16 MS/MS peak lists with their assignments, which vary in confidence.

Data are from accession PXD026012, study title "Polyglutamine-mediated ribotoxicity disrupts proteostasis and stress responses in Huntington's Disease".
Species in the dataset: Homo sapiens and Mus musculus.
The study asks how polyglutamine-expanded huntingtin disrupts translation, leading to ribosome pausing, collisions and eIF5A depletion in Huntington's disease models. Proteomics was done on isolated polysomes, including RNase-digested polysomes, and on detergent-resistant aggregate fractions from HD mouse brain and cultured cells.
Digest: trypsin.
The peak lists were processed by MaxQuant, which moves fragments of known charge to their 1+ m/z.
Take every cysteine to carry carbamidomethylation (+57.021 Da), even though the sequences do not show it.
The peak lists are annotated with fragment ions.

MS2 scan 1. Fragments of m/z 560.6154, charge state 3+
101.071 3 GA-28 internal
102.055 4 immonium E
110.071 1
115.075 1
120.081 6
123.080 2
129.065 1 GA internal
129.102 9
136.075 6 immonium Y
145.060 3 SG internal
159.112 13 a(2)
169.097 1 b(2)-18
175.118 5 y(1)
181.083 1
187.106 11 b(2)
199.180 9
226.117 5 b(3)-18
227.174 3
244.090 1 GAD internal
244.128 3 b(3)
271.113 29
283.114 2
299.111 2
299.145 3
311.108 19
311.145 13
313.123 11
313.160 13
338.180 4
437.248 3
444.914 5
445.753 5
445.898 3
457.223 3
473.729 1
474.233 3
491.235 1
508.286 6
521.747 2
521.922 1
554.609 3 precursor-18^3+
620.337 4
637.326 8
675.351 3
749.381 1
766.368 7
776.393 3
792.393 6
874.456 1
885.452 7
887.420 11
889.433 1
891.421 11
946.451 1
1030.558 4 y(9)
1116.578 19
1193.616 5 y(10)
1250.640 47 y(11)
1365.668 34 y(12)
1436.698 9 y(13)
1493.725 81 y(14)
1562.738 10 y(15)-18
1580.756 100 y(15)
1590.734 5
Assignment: VSGADGYETEGIRGLR, probability 99%
Modified residues: none
Formula: C70H114N22O26
Precursor error: -1.8 ppm
Bond coverage: 8 of 15
From protein: DNA replication licensing factor MCM6 (Mcm6, P97311)

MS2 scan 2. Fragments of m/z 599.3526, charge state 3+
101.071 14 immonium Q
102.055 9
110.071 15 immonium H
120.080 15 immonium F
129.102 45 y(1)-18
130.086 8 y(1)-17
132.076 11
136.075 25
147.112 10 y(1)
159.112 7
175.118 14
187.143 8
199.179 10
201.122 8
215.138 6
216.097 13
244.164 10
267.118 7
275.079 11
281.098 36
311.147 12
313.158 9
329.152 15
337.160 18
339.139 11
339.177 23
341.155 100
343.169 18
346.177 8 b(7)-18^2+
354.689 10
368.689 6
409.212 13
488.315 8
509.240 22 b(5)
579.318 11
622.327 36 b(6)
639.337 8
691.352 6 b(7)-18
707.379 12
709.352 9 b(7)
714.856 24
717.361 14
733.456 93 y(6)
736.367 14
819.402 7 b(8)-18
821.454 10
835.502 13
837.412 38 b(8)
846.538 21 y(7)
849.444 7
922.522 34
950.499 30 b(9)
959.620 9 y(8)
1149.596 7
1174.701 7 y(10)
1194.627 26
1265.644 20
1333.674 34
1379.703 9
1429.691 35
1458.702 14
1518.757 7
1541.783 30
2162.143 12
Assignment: HGVNTISQIIPFKTLK, probability 90%
Modified residues: none
Formula: C83H138N22O22
Precursor error: +0.2 ppm
Bond coverage: 7 of 15
From protein: Ribosomal L1 domain-containing protein 1 (Rsl1d1, Q8BVY0)

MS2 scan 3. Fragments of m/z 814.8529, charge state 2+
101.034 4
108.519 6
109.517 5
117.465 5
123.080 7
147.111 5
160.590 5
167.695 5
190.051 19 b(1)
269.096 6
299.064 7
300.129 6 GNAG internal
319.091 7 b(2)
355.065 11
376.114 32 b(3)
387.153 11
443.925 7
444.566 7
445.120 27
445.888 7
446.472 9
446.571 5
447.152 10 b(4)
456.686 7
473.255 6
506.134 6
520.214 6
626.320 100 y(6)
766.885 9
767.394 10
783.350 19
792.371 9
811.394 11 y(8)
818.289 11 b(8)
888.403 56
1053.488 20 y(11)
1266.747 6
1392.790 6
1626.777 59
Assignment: (+42.01)-M(+15.99)EGAEGNAGQPGPAER, probability 90%
Modified residues: acetylation on the N-terminus and oxidation on M1
Formula: C64H101N21O27S
Precursor error: +1.0 ppm
Bond coverage: 7 of 15
From protein: FERM domain-containing protein 8 (Frmd8, Q3UFK8)

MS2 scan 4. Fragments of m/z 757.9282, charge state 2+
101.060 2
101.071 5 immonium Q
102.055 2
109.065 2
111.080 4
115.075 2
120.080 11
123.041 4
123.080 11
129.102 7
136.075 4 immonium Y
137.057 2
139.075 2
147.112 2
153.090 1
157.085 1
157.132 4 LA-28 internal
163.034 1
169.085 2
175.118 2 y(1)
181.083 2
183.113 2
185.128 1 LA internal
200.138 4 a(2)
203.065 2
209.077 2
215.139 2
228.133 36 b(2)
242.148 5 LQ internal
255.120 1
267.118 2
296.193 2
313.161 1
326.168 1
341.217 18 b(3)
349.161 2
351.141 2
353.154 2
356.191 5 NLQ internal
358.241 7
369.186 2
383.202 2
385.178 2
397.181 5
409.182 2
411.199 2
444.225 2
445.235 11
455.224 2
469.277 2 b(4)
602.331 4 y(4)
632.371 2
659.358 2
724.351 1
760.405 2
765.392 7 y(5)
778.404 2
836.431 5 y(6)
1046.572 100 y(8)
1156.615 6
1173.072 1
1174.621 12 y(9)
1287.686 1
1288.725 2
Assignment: LNLQPLAYLWQR, probability 99%
Modified residues: none
Formula: C72H111N19O17
Precursor error: +0.9 ppm
Bond coverage: 7 of 11

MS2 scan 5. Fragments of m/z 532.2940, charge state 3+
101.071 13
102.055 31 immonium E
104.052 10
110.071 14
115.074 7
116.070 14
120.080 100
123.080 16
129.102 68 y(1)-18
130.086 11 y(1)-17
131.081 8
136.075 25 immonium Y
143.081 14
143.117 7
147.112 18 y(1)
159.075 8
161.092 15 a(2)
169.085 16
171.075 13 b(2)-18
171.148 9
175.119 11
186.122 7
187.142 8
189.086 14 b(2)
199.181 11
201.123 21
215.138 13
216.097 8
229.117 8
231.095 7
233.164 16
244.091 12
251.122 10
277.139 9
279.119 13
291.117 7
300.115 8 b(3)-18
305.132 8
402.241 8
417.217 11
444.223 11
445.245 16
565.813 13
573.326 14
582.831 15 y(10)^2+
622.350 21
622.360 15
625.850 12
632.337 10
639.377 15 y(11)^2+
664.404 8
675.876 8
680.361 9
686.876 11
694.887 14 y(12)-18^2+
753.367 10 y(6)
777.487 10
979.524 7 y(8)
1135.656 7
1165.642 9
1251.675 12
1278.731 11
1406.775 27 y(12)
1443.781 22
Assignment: STEIGKLLNSYLEK, probability 90%
Modified residues: none
Formula: C71H119N17O24
Precursor error: -0.8 ppm
Bond coverage: 6 of 13
From protein: Thymidylate kinase (Dtymk, P97930)

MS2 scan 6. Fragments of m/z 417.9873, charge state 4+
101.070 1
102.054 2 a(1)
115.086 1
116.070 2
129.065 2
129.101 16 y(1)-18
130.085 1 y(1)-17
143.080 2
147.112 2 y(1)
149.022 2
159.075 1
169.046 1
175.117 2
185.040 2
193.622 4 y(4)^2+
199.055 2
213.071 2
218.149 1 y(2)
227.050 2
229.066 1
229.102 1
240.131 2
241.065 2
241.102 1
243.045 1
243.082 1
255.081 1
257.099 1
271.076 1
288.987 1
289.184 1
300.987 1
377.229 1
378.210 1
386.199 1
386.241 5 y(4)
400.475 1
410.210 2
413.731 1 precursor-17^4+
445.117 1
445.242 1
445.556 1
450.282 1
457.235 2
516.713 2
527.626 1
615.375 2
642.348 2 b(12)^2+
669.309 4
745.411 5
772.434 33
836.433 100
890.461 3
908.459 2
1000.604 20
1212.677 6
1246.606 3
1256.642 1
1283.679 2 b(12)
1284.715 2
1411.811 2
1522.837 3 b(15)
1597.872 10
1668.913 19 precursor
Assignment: ELSTTTIHGSKKAPAK, probability 60%

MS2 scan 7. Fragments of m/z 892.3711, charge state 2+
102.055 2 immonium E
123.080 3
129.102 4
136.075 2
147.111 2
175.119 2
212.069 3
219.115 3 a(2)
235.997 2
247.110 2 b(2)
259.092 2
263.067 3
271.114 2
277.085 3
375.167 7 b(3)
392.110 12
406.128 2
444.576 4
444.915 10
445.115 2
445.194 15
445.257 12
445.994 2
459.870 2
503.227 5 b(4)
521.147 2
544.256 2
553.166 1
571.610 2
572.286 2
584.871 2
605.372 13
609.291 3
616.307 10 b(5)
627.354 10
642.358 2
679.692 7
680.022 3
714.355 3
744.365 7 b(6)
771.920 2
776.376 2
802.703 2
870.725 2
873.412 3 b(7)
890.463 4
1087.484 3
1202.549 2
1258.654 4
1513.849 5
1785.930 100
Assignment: M(+15.99)VQQLQEDVDM(+15.99)EEAS, probability 90%
Modified residues: oxidation on M1 and oxidation on M11
Formula: C70H114N18O32S2
Precursor error: -0.6 ppm
Bond coverage: 6 of 14

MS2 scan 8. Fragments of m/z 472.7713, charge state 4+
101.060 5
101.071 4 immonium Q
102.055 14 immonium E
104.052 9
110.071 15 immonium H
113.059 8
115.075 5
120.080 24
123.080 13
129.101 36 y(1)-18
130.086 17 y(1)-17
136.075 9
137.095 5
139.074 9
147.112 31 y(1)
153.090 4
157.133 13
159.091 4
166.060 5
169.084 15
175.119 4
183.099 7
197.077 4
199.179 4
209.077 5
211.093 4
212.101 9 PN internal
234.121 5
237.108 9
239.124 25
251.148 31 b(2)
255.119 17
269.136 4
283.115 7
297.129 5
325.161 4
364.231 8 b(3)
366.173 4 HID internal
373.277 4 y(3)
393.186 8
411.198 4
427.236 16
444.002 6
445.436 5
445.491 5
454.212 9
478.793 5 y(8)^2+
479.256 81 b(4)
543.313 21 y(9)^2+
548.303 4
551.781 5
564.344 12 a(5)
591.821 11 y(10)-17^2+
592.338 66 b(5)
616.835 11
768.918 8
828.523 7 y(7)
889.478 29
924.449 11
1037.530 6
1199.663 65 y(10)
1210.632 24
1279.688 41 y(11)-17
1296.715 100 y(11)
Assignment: IHIDLPNEQARLDILK, probability 99%
Modified residues: none
Formula: C84H142N24O25
Precursor error: -0.9 ppm
Bond coverage: 10 of 15
From protein: 26S proteasome regulatory subunit 10B (PSMC6, P62333)

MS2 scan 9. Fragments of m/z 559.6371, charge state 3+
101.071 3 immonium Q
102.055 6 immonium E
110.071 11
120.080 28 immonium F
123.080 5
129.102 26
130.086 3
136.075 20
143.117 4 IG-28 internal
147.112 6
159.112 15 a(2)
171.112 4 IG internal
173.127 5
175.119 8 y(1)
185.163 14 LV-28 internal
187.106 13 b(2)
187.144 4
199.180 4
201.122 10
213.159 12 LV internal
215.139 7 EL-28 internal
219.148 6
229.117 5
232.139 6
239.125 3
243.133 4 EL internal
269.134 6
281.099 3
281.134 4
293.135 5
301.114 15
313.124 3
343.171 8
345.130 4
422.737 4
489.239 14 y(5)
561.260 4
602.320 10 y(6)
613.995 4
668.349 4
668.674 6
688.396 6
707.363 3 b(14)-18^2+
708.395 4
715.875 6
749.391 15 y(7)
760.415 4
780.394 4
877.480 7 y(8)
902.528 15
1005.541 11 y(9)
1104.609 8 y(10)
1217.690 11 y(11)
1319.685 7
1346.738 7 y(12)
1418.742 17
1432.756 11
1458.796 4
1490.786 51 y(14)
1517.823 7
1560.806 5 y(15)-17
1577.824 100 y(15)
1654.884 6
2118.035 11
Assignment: VSGSELVQKFIGEGAR, probability 99%
Modified residues: none
Formula: C73H121N21O24
Precursor error: +0.1 ppm
Bond coverage: 11 of 15

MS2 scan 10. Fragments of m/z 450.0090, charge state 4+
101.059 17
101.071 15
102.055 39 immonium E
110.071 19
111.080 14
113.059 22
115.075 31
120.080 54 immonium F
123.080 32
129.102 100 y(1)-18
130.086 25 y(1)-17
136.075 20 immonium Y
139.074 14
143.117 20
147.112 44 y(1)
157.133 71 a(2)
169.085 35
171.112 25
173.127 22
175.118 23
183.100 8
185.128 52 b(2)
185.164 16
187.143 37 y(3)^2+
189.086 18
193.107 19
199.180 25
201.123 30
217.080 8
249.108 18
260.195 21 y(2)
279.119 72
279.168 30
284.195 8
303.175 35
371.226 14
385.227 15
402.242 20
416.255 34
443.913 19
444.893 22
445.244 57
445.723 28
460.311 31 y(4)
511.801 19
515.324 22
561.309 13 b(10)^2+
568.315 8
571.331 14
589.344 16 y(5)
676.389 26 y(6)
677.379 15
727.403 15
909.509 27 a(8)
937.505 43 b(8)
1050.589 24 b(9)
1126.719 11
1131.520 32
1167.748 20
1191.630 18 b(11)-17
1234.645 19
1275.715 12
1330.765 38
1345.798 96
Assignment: LAKKYDAFLASESLIK, probability 99%
Modified residues: none
Formula: C84H137N19O24
Precursor error: -0.8 ppm
Bond coverage: 9 of 15

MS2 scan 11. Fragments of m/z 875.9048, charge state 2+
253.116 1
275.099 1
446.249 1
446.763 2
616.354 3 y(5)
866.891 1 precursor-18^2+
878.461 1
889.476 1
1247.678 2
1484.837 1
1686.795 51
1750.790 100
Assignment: (+42.01)-M(+15.99)EVSQAASGTDGVRER, probability 60%

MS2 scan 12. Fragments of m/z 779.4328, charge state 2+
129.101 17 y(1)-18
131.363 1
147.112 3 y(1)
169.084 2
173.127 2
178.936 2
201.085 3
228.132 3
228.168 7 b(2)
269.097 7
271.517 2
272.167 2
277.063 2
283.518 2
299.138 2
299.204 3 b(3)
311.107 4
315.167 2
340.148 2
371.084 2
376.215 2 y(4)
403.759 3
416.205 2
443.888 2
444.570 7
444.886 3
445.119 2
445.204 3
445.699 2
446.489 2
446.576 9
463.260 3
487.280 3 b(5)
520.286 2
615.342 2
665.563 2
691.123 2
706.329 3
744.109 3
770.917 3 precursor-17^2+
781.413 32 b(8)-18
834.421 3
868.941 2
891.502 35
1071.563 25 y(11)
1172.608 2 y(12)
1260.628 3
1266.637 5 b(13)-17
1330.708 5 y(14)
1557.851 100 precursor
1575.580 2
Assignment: VKASTPSQVNGITGAK, probability 90%
Modified residues: none
Formula: C66H116N20O23
Precursor error: -0.8 ppm
Bond coverage: 6 of 15
From protein: Myb-binding protein 1A (Mybbp1a, Q7TPV4)

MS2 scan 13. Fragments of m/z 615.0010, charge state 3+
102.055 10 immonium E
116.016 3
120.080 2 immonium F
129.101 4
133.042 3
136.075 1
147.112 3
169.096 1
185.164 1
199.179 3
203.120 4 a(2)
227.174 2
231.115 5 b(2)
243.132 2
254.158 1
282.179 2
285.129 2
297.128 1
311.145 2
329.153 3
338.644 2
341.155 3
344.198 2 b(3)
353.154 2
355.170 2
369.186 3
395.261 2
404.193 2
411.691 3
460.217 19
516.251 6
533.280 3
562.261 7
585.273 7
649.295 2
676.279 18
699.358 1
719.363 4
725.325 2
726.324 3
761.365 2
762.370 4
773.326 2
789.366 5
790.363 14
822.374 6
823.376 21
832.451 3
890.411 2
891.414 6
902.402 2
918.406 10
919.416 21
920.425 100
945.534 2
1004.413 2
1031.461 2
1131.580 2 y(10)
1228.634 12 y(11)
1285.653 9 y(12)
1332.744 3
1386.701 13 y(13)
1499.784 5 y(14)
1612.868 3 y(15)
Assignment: MVIITGPPEAQFKAQGR, probability 90%
Modified residues: none
Formula: C82H135N23O23S
Precursor error: -0.6 ppm
Bond coverage: 6 of 16

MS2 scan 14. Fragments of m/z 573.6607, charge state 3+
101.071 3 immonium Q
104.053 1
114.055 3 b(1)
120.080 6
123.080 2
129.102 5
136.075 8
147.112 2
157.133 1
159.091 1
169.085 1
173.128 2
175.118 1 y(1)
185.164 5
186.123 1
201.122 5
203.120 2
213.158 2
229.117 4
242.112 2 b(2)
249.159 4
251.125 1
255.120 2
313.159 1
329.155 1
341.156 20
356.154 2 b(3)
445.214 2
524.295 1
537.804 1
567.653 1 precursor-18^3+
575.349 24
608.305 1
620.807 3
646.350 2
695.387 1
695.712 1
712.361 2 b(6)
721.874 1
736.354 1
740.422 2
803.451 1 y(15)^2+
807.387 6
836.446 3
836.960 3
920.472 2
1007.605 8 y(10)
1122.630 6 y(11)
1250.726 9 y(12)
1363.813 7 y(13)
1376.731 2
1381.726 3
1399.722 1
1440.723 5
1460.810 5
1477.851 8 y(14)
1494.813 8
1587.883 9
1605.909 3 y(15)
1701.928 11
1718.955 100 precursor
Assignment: (+42.01)-AQNLKDLAGRLPAGPR, probability 90%
Modified residues: acetylation on the N-terminus
Formula: C74H127N25O22
Precursor error: +0.9 ppm
Bond coverage: 7 of 15

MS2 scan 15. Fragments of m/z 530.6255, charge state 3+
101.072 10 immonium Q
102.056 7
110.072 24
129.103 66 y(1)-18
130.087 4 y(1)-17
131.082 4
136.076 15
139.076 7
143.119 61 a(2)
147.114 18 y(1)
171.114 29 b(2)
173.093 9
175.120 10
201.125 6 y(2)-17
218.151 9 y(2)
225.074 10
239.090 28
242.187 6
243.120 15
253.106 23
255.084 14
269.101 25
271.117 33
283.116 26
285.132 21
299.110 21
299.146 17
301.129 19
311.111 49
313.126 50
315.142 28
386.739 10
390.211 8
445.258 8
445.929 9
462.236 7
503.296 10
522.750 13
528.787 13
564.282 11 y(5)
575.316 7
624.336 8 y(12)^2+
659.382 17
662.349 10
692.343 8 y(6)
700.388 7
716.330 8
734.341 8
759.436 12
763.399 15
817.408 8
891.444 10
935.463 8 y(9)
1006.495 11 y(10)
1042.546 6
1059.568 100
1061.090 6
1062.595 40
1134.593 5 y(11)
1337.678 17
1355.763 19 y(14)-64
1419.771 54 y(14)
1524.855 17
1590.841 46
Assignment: AVTALKASGVQAQM(+15.99)AK, probability 99%
Modified residues: oxidation on M14
Formula: C67H120N20O22S
Precursor error: -3.8 ppm
Bond coverage: 9 of 15

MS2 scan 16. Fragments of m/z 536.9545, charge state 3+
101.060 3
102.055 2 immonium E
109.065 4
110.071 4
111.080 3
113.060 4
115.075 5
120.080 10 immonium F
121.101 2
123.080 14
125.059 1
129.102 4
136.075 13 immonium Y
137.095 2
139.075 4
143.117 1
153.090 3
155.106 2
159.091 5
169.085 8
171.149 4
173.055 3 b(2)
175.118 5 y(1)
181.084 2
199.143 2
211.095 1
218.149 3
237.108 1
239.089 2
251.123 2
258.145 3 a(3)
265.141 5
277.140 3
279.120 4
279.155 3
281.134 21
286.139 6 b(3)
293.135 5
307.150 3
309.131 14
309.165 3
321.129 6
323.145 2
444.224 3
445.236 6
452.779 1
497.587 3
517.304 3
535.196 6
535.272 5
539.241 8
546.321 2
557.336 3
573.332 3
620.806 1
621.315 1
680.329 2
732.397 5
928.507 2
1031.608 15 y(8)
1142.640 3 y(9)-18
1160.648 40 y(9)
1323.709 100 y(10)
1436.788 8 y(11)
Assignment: DGLYEQAFQLLRR, probability 90%
Modified residues: none
Formula: C72H113N21O21
Precursor error: -0.2 ppm
Bond coverage: 5 of 12
From protein: Tumor necrosis factor receptor type 1-associated DEATH domain protein (Tradd, Q3U0V2)